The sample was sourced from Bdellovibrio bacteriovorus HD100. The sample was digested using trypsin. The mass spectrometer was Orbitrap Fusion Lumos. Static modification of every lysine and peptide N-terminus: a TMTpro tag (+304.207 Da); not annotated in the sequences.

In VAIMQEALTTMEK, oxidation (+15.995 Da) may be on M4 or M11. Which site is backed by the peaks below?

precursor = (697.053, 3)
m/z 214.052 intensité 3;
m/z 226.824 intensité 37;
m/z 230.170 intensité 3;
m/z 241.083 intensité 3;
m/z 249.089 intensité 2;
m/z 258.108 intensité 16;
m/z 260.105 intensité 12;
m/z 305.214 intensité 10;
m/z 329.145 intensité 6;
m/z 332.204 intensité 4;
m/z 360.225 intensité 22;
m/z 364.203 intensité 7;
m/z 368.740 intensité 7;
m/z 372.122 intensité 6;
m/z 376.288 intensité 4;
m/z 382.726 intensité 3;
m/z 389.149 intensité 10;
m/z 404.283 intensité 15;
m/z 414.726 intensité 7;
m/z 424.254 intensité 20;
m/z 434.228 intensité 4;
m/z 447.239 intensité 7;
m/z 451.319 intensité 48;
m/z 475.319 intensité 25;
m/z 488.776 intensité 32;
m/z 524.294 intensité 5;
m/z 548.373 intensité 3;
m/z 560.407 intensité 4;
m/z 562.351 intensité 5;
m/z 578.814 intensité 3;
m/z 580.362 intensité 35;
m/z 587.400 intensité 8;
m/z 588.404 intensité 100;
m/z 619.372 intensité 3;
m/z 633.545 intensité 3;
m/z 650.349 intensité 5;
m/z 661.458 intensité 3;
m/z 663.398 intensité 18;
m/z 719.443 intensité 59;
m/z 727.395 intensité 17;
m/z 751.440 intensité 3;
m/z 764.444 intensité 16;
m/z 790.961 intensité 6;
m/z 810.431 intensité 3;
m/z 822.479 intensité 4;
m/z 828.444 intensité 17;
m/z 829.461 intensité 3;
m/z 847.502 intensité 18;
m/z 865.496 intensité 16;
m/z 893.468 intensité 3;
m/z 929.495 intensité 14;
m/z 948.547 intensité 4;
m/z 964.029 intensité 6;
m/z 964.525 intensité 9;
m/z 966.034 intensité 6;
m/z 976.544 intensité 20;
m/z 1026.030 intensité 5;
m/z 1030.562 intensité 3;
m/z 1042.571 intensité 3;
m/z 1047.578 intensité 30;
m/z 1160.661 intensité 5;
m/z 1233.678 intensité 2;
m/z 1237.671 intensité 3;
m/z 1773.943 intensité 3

The peptide is VAIMQEALTTM(+15.99)EK; the site is M11. Fits M11, not M4: b4 at 719.443, b6 at 976.544 and b7 at 1047.578.

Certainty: very high, 99%
Fragment ions:
249.089,int(TM(+15.99))
258.108,int(QE)
260.105,int(MQ)
305.214,tag ion
329.145,int(QEA)
332.204,y3-CH4SO(2+)
364.203,y3(2+)
376.288,a1
382.726,y4-CH4SO(2+)
389.149,int(MQE)
404.283,b1
414.726,y4(2+)
451.319,y1
475.319,b2
560.407,a3
562.351,y2-H2O
580.362,y2
588.404,b3
663.398,y3-CH4SO
719.443,b4
727.395,y3
764.444,y4-CH4SO
810.431,y4-H2O
828.444,y4
847.502,b5
865.496,y5-CH4SO
929.495,y5
948.547,a6
976.544,b6
1030.562,b7-NH3
1042.571,y6
1047.578,b7
1160.661,b8